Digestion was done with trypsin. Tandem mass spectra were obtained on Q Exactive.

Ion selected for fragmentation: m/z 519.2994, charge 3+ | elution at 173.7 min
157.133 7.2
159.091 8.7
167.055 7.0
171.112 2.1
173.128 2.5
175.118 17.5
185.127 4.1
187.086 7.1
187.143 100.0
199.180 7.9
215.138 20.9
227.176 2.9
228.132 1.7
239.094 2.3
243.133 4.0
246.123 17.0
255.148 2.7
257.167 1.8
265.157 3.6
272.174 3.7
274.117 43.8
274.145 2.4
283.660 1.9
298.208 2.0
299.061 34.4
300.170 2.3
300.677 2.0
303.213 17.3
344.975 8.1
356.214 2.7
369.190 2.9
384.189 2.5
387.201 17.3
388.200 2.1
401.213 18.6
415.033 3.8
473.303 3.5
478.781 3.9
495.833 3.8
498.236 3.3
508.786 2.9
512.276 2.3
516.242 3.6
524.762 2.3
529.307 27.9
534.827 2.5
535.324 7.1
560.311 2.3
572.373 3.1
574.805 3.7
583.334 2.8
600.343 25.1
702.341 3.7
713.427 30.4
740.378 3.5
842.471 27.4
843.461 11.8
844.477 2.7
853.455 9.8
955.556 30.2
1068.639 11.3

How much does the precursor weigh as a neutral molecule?
1554.876 Da, calculated as (m/z − 1.00728) × 3.

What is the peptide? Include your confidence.
TLSWLLELAPEKR
Probability correct: 0.99

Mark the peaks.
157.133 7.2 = int. LA-CO
159.091 8.7 = W immonium
167.055 7.0 = none
171.112 2.1 = none
173.128 2.5 = none
175.118 17.5 = y(1)
185.127 4.1 = int. LA
187.086 7.1 = none
187.143 100.0 = a(2)
199.180 7.9 = int. LL-CO
215.138 20.9 = b(2)
227.176 2.9 = int. LL
228.132 1.7 = none
239.094 2.3 = none
243.133 4.0 = int. LE
246.123 17.0 = int. SW-CO
255.148 2.7 = none
257.167 1.8 = none
265.157 3.6 = y(4)++
272.174 3.7 = int. WL-CO
274.117 43.8 = int. SW
274.145 2.4 = none
283.660 1.9 = none
298.208 2.0 = none
299.061 34.4 = none
300.170 2.3 = int. WL
300.677 2.0 = y(5)++
303.213 17.3 = y(2)
344.975 8.1 = none
356.214 2.7 = int. LLE
369.190 2.9 = int. LSW-H2O
384.189 2.5 = none
387.201 17.3 = int. LSW
388.200 2.1 = none
401.213 18.6 = none
415.033 3.8 = none
473.303 3.5 = none
478.781 3.9 = none
495.833 3.8 = none
498.236 3.3 = none
508.786 2.9 = none
512.276 2.3 = y(4)-NH3
516.242 3.6 = none
524.762 2.3 = none
529.307 27.9 = y(4)
534.827 2.5 = y(9)++
535.324 7.1 = none
560.311 2.3 = none
572.373 3.1 = none
574.805 3.7 = none
583.334 2.8 = none
600.343 25.1 = y(5)
702.341 3.7 = none
713.427 30.4 = y(6)
740.378 3.5 = none
842.471 27.4 = y(7)
843.461 11.8 = b(7)
844.477 2.7 = none
853.455 9.8 = none
955.556 30.2 = y(8)
1068.639 11.3 = y(9)

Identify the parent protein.
P-type Cu(2+) transporter (PA3920, Q9HX93), residues 595 to 607.

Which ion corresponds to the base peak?
The ion at m/z 187.143 is a(2), corresponding to the first 2 residues (TL), charge 1+, minus CO.

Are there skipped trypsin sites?
1 missed, following K12.

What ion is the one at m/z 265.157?
What appears at m/z 265.157 is y(4)++, namely the last 4 residues (PEKR), charge 2+.